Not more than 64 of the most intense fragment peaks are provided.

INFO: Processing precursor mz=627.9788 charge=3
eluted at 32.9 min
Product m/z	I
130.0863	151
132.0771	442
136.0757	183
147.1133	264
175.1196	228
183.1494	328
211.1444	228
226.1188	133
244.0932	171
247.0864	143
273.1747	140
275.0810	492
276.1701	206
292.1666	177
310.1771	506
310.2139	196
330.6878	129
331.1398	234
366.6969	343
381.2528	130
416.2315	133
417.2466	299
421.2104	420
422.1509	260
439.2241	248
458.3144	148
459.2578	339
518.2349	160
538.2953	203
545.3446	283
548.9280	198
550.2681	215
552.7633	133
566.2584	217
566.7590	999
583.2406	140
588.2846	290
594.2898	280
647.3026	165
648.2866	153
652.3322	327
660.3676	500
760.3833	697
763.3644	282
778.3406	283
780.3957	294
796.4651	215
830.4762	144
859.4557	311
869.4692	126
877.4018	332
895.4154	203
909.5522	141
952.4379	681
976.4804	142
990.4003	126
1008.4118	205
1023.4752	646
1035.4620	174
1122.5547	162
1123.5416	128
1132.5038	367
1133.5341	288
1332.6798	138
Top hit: (+57.02)-GC(+57.02)FKPIVAGDQNVEYK
Chance of being right: 90%
Modified residues: carbamidomethylation on the N-terminus and carbamidomethylation on C2 | Elemental formula: C83H128N22O26S | Calculated monoisotopic mass: 1880.9091 Da | Precursor mass error: +2.9 ppm | Matched intensity: 51% | Bonds covered: 14 of 15 | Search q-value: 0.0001 | Neutral mass: 1880.915 Da
Identified fragments: 130.09 (y(1)-NH3), 136.08 (imm(Y)), 147.11 (y(1)), 183.15 (int(PI-CO)), 211.14 (int(PI)), 244.09 (int(DQ)), 247.09 (a(2)), 275.08 (b(2)), 276.17 (int(FK)), 292.17 (y(2)-H2O), 310.18 (y(2)), 310.21 (int(PIV)), 381.25 (int(PIVA)), 421.21 (y(3)-H2O), 422.15 (b(3)), 439.22 (y(3)), 538.30 (y(4)), 552.76 (y(10)-H2O²⁺), 647.30 (b(5)), 652.33 (y(5)), 760.38 (b(6)), 763.36 (y(6)-NH3), 780.40 (y(6)), 859.46 (b(7)), 877.40 (y(7)-H2O), 895.42 (y(7)), 952.44 (y(8)), 1023.48 (y(9)), 1122.55 (y(10)), 1332.68 (y(12))

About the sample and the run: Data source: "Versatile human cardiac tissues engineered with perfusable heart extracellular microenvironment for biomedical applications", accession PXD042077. Organism(s): Sus scrofa domesticus. Sample details: material: decellularized heart extracellular matrix hydrogel. Digestion enzyme: trypsin. Fragmentation by HCD; spectra measured on Q Exactive HF.